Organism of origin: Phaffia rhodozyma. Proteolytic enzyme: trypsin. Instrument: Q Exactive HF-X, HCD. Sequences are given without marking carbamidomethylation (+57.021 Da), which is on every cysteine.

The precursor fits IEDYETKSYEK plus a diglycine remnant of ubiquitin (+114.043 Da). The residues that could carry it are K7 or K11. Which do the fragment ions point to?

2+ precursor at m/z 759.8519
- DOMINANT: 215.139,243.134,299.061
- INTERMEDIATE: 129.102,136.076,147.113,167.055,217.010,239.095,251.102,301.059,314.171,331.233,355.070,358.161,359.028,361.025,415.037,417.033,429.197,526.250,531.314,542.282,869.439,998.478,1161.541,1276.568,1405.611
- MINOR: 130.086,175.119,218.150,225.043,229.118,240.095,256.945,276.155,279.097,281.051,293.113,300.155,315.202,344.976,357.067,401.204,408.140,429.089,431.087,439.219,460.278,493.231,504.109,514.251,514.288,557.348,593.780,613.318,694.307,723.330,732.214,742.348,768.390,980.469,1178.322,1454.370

The modification resides on K7; written in full, IEDYETK[+114.0429]SYEK. y1 at 147.113, y2 at 276.155 and y4 at 526.250 can be explained by K7 but not by K11.

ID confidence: very high, 99%
Fragment matches: 129.102 -> y1-H2O, 130.086 -> y1-NH3, 136.076 -> immonium Y, 147.113 -> y1, 215.139 -> a2, 243.134 -> b2, 276.155 -> y2, 358.161 -> b3, 408.140 -> int(EDY), 439.219 -> y3, 526.250 -> y4, 694.307 -> y10-H2O 2+, 768.390 -> y5, 869.439 -> y6, 980.469 -> y7-H2O, 998.478 -> y7, 1161.541 -> y8, 1276.568 -> y9, 1405.611 -> y10